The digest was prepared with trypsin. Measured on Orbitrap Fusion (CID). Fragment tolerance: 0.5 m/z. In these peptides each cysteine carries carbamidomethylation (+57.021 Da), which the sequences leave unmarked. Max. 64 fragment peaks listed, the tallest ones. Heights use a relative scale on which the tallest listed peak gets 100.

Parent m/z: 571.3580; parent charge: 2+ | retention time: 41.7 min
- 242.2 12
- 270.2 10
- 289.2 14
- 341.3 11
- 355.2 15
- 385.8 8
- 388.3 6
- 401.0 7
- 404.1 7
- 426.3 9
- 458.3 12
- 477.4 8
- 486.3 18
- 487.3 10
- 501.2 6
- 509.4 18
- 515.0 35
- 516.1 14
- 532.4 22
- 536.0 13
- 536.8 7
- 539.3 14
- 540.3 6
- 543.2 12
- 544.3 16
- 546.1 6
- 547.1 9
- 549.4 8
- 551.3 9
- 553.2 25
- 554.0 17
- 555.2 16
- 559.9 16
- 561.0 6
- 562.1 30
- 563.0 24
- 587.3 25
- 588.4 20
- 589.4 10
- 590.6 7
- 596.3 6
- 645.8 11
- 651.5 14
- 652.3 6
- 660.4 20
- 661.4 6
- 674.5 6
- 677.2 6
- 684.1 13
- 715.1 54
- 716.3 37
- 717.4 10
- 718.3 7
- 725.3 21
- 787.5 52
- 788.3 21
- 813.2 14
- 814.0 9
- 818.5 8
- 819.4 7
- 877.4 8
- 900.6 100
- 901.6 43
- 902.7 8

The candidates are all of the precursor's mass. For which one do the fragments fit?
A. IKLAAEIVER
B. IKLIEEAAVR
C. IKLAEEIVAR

(C)
Counting the matched b and y ions gives 9 for A, 6 for B and 11 for C.

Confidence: 90%
Close rivals: IKLAEELVAR, probability 10%
Explained peaks, assuming the first:
242.2  b2
355.2  b3
426.3  b4
458.3  y4
515.0  y9^2+
555.2  b5
562.1  prec-H2O^2+
587.3  y5
787.5  y7
788.3  y7 M+1
900.6  y8
901.6  y8 M+1